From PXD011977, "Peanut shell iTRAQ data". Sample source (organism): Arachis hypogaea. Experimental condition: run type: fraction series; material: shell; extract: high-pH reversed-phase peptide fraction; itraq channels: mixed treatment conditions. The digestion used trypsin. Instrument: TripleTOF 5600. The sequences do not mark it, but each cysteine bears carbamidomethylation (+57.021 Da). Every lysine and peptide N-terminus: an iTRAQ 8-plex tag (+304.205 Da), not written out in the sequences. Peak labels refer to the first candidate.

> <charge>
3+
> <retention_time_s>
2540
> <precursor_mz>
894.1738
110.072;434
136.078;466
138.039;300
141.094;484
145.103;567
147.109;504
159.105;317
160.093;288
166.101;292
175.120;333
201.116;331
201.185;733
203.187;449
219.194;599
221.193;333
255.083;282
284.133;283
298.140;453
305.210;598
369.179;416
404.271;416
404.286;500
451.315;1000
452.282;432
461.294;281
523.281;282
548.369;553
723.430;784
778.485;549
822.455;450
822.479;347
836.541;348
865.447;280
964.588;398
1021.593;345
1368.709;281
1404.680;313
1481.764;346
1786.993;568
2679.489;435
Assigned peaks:
451.315 y1+
822.479 y13++
452.282 b1+
723.430 b4+
778.485 y4-H2O+
110.072 imm H
Candidate: FTLGQGELAAGLDHGIITMK
Match probability: 0.60
Lower-ranked matches: n/a